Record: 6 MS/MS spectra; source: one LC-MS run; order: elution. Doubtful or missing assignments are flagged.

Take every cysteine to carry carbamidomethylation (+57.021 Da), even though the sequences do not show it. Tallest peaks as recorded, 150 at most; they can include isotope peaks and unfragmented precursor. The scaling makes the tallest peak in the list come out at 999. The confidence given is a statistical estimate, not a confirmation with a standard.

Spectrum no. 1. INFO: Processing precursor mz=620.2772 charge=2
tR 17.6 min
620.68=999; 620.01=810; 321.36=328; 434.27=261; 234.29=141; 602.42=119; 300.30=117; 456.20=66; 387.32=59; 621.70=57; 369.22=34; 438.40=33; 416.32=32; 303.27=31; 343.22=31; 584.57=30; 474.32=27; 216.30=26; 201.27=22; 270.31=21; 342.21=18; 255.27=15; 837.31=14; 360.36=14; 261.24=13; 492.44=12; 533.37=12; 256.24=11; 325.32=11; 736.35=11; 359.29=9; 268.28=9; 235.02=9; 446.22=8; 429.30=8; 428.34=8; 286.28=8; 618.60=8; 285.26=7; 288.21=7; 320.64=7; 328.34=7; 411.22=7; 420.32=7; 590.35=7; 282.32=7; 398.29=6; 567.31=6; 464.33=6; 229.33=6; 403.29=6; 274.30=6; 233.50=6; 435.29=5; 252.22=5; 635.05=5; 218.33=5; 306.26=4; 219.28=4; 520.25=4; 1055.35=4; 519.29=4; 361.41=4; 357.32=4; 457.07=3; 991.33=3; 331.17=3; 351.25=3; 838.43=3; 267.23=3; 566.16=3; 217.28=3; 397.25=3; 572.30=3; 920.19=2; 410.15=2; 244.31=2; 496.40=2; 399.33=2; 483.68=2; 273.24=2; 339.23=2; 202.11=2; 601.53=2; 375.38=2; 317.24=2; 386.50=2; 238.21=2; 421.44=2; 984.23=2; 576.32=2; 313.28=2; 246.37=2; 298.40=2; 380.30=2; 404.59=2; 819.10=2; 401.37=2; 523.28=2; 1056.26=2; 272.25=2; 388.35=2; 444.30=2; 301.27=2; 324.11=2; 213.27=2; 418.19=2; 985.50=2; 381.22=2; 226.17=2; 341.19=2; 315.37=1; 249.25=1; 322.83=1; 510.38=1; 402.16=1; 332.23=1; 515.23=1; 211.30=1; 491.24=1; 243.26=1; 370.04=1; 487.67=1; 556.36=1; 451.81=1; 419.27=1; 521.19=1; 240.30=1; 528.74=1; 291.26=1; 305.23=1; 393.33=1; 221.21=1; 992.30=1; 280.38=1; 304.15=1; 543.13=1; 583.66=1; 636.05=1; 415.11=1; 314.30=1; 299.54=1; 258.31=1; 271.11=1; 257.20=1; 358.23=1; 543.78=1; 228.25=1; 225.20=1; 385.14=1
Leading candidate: ALAM[Oxidation]TTDCNAR (strong, 90%)
Error: +1.2 ppm | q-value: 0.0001 | From protein: Phosphoribosylformylglycinamidine synthase subunit PurL (purL, P12042) | Residues: 457-467
Peak annotations: 343.22 = y3-17, 584.57 = y10^2, 342.21 = y3-18, 837.31 = y7, 736.35 = y6, 838.43 = y7+i

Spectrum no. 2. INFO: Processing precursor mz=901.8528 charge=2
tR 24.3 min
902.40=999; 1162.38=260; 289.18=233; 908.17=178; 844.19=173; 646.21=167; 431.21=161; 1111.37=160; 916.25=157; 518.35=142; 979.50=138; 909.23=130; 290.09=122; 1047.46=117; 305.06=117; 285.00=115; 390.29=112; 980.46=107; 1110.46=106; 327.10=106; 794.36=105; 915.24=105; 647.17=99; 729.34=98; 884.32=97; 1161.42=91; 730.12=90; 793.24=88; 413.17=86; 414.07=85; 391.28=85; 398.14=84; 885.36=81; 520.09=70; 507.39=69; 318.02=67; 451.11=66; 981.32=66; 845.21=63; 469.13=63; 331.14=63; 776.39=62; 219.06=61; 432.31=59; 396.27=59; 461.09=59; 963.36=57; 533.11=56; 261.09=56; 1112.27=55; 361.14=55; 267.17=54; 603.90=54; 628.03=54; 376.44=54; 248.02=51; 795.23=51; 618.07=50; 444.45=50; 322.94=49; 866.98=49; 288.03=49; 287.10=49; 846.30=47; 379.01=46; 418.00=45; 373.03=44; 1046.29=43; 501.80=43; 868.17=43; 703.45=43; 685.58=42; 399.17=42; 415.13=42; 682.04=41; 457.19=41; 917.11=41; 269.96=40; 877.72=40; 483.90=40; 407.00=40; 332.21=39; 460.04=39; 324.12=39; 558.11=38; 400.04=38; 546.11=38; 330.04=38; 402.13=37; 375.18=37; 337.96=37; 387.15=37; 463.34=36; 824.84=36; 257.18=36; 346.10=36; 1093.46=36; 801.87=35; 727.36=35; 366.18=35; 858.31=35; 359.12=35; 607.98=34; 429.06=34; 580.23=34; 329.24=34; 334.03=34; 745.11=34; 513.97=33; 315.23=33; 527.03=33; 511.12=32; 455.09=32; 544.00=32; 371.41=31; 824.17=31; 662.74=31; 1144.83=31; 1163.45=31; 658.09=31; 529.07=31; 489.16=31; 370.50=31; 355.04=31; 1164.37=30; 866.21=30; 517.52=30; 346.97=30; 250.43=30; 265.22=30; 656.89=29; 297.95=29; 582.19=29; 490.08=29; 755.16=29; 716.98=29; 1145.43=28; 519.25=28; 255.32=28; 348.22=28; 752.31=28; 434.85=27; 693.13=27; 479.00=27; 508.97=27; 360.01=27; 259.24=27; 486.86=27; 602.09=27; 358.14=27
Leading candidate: AGCSMADMADM[Oxidation]QQTNR (very strong, 98%)
Error: +3.3 ppm | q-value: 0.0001 | From protein: Quinolinate synthase (nadA, Q9KWZ1) | Residues: 108-123
Peak annotations: 289.18 = b3 or y2, 518.35 = y4, 979.50 = y8, 390.29 = y3, 980.46 = y8+i, 1110.46 = y9, 776.39 = y6-17, 261.09 = a3, 489.16 = b5-18, 519.25 = y4+i, 358.14 = b4-18

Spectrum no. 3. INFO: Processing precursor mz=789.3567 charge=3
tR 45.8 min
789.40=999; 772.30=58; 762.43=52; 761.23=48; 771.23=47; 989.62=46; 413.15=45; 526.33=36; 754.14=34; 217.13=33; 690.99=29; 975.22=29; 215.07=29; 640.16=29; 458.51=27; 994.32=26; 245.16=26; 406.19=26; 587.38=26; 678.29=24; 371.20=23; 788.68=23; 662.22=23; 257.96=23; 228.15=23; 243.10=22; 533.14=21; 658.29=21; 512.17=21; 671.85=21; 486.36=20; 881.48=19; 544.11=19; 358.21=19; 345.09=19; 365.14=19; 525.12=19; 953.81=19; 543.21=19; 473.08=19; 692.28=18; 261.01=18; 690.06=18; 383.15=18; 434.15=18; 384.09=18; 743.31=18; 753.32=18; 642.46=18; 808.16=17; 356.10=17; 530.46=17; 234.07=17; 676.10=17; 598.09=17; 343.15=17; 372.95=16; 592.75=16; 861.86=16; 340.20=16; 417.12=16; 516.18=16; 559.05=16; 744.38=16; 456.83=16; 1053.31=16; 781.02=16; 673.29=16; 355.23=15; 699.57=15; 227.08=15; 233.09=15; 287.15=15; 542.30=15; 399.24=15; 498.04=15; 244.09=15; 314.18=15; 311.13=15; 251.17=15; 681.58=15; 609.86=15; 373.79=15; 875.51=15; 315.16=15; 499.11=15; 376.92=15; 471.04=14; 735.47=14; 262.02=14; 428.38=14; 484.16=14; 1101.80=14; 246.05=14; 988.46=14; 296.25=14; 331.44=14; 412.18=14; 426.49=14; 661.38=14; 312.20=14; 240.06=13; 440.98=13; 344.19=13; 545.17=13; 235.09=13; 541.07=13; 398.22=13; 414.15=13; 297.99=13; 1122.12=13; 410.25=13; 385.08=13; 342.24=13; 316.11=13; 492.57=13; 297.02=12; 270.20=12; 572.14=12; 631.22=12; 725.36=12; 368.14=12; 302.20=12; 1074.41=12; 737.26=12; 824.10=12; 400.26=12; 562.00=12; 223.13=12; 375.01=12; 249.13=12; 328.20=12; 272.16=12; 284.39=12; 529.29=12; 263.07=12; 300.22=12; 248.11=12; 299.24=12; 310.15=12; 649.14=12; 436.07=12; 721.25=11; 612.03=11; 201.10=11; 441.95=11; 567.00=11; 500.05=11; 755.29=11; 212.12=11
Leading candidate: SEM[Oxidation]TAEHNEVDTMIASLEQSK (weak, 60%); or SEMTAEHNEVDTM[Oxidation]IASLEQSK (very weak, 30%)
From protein: Putative endonuclease MutS2 (mutSB, P94545) | Residues: 510-530
Peak annotations under the best match: 762.43 = y7, 217.13 = b2, 234.07 = y2, 875.51 = y8, 661.38 = y12^2, 612.03 = y11^2

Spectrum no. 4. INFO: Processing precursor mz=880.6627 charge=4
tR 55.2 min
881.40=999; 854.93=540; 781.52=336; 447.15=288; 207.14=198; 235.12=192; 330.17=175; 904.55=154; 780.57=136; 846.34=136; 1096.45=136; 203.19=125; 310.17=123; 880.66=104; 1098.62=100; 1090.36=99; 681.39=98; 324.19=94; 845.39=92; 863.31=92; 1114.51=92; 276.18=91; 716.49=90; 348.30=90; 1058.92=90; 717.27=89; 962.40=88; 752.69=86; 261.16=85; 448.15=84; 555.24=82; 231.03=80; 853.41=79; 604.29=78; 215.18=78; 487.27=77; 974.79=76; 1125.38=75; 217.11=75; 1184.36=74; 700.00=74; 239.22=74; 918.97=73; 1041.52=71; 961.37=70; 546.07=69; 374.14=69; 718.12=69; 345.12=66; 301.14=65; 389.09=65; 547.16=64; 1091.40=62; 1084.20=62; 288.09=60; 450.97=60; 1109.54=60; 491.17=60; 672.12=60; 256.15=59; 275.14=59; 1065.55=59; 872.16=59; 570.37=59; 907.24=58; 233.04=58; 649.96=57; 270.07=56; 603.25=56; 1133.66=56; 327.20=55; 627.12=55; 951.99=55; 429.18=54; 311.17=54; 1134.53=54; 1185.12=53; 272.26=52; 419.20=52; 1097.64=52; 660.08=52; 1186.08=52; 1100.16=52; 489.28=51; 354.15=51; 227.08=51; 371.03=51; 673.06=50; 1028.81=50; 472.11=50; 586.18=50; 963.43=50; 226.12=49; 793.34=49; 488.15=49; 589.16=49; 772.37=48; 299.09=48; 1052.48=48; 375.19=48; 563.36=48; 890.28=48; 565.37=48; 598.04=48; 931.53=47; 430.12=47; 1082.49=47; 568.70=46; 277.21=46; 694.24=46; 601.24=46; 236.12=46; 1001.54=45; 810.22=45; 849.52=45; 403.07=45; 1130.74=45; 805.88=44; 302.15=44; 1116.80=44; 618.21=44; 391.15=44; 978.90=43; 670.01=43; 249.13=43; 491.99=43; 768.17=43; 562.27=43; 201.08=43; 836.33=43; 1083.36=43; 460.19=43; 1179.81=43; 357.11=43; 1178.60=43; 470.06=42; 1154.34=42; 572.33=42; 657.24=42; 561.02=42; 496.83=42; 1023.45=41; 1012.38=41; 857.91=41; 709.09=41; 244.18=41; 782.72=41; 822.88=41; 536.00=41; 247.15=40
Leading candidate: FSIAYWHTFTADGTDVFGAATMQRPWDHYK (very strong, 99%)
Error: +2.1 ppm | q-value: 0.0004 | From protein: Xylose isomerase (xylA, P0CI80) | Residues: 51-80
Peak annotations: 447.15 = y3, 207.14 = a2, 235.12 = b2, 330.17 = b3-18, 310.17 = y2, 845.39 = y6, 448.15 = y3+i, 217.11 = b2-18, 1133.66 = y20^2, 429.18 = y3-18, 419.20 = b4, 1001.54 = y7, 1130.74 = b21^2, 562.27 = y4

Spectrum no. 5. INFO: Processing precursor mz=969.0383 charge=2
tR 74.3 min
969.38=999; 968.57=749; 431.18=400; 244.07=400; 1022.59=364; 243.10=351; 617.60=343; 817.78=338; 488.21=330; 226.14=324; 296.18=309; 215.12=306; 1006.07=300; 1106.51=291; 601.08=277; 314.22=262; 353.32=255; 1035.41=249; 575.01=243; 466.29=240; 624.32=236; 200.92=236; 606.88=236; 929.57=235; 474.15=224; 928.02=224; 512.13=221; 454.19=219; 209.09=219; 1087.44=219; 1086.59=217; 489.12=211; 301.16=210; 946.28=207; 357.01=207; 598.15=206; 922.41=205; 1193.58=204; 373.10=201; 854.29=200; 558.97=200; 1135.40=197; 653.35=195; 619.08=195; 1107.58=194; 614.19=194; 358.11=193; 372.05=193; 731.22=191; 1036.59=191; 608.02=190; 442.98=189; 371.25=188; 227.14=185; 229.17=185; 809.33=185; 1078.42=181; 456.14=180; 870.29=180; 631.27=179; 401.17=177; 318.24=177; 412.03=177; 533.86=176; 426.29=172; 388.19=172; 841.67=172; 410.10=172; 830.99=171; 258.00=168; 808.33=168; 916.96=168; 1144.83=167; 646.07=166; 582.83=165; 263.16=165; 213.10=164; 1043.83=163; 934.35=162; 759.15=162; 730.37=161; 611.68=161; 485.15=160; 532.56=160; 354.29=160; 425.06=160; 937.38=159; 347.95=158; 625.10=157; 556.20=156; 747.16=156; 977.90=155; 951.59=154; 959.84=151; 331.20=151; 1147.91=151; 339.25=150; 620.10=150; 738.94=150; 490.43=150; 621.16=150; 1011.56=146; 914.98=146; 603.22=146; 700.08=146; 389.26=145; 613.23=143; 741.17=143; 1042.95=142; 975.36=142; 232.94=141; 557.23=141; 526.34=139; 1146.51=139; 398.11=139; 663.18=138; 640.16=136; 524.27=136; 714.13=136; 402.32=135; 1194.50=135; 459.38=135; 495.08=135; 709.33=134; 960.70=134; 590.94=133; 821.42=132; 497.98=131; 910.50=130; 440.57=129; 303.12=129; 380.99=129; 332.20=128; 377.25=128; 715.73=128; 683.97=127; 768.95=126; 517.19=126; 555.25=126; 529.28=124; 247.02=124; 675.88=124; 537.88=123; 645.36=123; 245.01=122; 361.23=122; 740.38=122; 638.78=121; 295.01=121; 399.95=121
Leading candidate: EIAGLM[Oxidation]LSAIISDSLLFK (strong, 90%)
Error: +1.5 ppm | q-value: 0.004 | From protein: Manganese-dependent inorganic pyrophosphatase (ppaC, P37487) | Residues: 137-154
Peak annotations: 243.10 = b2, 215.12 = a2, 1106.51 = y10, 314.22 = b3, 1035.41 = y9, 922.41 = y8, 1193.58 = y11, 1107.58 = y10+i, 1036.59 = y9+i, 371.25 = b4, 809.33 = y7, 631.27 = b6, 959.84 = p-18^2, 1194.50 = y11+i

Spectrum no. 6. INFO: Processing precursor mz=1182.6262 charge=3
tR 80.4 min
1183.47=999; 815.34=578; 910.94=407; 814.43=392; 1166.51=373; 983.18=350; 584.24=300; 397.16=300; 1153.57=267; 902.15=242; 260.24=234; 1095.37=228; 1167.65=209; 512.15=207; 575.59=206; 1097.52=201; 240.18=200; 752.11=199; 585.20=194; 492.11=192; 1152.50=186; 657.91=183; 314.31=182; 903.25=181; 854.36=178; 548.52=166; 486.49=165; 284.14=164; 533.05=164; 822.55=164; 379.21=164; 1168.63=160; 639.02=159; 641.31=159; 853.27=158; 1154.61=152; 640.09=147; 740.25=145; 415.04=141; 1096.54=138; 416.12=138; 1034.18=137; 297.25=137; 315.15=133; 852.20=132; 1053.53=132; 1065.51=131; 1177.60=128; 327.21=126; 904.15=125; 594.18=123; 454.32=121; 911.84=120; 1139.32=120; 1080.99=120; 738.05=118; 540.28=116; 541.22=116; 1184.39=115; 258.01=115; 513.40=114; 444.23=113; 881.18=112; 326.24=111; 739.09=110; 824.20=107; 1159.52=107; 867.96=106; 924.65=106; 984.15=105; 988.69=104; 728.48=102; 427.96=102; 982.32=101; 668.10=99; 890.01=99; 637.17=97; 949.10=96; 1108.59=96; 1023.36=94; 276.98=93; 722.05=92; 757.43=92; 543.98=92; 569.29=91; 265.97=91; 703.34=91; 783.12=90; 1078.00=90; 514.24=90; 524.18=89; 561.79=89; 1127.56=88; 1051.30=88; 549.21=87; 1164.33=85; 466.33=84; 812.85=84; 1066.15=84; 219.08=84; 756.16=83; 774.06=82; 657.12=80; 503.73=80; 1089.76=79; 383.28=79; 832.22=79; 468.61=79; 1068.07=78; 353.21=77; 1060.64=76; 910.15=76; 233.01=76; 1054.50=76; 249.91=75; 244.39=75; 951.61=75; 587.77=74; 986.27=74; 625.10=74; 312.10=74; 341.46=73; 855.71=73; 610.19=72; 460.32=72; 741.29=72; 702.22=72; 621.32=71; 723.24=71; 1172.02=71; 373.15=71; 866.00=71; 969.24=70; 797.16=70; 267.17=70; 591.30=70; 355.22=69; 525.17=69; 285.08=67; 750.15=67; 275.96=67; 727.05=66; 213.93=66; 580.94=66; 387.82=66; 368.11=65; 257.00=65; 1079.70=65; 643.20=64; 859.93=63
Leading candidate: TPDTPEVIEIAFEQGVPVSIDGVSYSLSELILK (very strong, 98%)
Error: +3.6 ppm | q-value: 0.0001 | From protein: Argininosuccinate synthase (argG, O34347) | Residues: 211-243
Peak annotations: 815.34 = y7, 910.94 = y17^2, 1166.51 = b11, 260.24 = y2, 1095.37 = b10, 1167.65 = b11+i, 512.15 = b5, 1152.50 = y10, 641.31 = b6, 853.27 = b8, 740.25 = b7, 415.04 = b4, 1096.54 = b10+i, 1065.51 = y9, 988.69 = y19^2, 982.32 = b9, 741.29 = b7+i, 702.22 = y6, 373.15 = y3

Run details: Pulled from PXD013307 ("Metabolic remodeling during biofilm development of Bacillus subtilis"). The sample was obtained from Bacillus subtilis subsp. subtilis NCIB 3610 = ATCC 6051 = DSM 10. Experimental condition: strain: NCIB 3610; material: pellicle biofilm cells; time: 32 h. Digestion enzyme: trypsin. Fragmentation mode: HCD. Fragments were measured at unit resolution, so match them within 0.5 m/z.